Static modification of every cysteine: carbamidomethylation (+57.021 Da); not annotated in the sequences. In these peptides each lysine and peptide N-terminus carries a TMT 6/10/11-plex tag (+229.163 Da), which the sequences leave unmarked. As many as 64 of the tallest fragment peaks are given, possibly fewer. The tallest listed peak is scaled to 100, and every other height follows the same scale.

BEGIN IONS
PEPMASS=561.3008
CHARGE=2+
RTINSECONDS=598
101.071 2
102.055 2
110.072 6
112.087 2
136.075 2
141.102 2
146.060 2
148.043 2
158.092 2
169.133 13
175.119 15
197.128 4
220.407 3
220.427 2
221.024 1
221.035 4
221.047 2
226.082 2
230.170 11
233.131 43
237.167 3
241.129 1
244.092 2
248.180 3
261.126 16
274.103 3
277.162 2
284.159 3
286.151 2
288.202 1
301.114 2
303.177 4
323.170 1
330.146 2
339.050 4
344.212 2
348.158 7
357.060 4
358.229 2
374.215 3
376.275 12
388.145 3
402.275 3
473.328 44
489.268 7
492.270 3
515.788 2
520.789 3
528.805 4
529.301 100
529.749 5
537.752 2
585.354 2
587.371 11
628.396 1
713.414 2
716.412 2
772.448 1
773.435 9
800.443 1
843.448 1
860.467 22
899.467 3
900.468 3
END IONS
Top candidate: NLQQSM[+15.9949]R (confidence 0.90)
Modified residues: oxidation on M6
Bonds covered: 5 of 6
Protein's organism: Oceanidesulfovibrio marinus
Peak assignments:
529.301  precursor-64(2+)
175.119  y1
230.170  intact tag
112.087  Imm-R-17
585.354  b3
158.092  y1-17
344.212  b1
101.071  Imm-Q
713.414  b4
772.448  a5
800.443  b5

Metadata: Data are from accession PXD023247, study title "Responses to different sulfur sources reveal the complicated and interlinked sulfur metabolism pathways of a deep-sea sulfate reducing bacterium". The sample analysed here came from Oceanidesulfovibrio marinus. Conditions of this sample: run type: fraction series; strain: CS1; material: cells. Peptides were generated by digestion with trypsin. Note that the data were acquired on Q Exactive Plus with HCD fragmentation.